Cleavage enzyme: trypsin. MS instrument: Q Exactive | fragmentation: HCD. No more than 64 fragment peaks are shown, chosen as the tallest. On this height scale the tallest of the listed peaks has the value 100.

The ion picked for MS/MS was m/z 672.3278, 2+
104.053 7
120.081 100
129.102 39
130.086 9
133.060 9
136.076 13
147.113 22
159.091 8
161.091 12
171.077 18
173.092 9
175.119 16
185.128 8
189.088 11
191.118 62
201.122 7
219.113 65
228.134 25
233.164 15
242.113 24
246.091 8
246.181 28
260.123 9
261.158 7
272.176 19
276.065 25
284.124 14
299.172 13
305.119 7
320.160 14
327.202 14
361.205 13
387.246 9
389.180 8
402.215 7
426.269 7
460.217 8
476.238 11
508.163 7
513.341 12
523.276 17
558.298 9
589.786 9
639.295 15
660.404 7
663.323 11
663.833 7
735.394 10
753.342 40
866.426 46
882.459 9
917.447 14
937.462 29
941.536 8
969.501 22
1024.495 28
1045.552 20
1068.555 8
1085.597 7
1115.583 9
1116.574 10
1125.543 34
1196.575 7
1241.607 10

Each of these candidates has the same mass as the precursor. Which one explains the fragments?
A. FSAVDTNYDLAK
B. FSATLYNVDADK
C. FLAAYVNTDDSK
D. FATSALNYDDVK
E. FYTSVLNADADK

FATSALNYDDVK, listed as D. How many b and y ions match? 2 for A, 3 for B, 3 for C, 13 for D and 2 for E.

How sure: secure
Fragment annotation:
120.081 imm(F)
219.113 b2+
191.118 a2+
866.426 y7+
753.342 y6+
129.102 y1-H2O+
1125.543 y10+
937.462 y8+
1024.495 y9+
246.181 y2+
228.134 int. LN
242.113 int. ATS-H2O
147.113 y1+
171.077 int. TS-H2O
639.295 y5+
320.160 b3+
361.205 y3+
136.076 imm(Y)
299.172 int. ALN
161.091 int. TS-CO
476.238 y4+
663.323 precursor-H2O++
189.088 int. TS
173.092 int. AT
260.123 int. ATS
589.786 y11-H2O++
130.086 y1-NH3+
389.180 b4-H2O+
185.128 int. AL
460.217 b5-H2O+
508.163 int. NYDD
1196.575 y11+